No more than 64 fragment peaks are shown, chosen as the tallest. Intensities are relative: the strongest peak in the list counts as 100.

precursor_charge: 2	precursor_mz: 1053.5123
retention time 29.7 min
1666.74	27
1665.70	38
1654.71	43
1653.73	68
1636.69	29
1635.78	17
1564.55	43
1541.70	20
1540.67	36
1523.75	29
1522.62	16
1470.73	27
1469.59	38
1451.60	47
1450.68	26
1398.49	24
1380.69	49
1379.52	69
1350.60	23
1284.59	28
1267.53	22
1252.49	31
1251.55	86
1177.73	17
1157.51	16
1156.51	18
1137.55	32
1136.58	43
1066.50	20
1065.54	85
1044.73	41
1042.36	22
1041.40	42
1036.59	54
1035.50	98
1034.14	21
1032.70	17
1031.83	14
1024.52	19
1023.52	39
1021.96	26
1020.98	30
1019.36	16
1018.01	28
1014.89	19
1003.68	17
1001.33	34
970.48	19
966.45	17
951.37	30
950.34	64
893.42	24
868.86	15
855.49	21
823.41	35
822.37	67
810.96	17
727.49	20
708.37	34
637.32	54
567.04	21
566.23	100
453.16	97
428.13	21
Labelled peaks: y3 +YDR (453.16), y4 +I (566.23), y5 +A (637.32), y6 +A (708.37), y7 +N (822.37), y8 +A (893.42), y9 +G (950.34), y10 +D (1065.54), y11 +A (1136.58), y12 +D (1251.55), y13 +Q (1379.52), y14 +A (1450.68), y15 +N (1564.55), y16 +T (1665.70), b7 (727.49), b8 +Q (855.49), b9 +D (970.48), b10 +A (1041.40), b11 +D (1156.51), b13 +GA (1284.59), b14 +N (1398.49), b15 +A (1469.59), b16 +A (1540.67), b17 +I (1653.73), b13-NH3 (1267.53), b15-H2O (1451.60), b16-H2O (1522.62), b16-NH3 (1523.75), b17-H2O (1635.78), b17-NH3 (1636.69), p-H2O 2+ (1044.73), y4 isotope (567.04), y7 isotope (823.41), y9 isotope (951.37), b10 isotope (1042.36), y10 isotope (1066.50), y11 isotope (1137.55), y12 isotope (1252.49), y13 isotope (1380.69), b15 isotope (1470.73), b16 isotope (1541.70), b17 isotope (1654.71), y16 isotope (1666.74)
Ranking: {"VLDITNAQDADGANAAIYDR": "99%"}
Modifications: none
Theoretical neutral mass: 2105.0025 Da
Precursor error: +3.6 ppm
Bond coverage: 14 of 19
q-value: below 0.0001
Source protein: Uncharacterized protein (B2M23_00660, A0AAC9QR19)
Location: 1343-1362
Organism: Eubacterium limosum
Residues the ladder does not order: V1-I4, Y18-R20

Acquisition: Biological source: Eubacterium limosum. Experimental condition: strain: ATCC 8486; genome: CP019962.1; material: cells; treatment: gamma-butyrobetaine as growth substrate; dose: 50 mM; medium: defined anaerobic low salt medium. Digest: trypsin. Acquisition instrument: Orbitrap Fusion. Fragment tolerance: 0.5 m/z.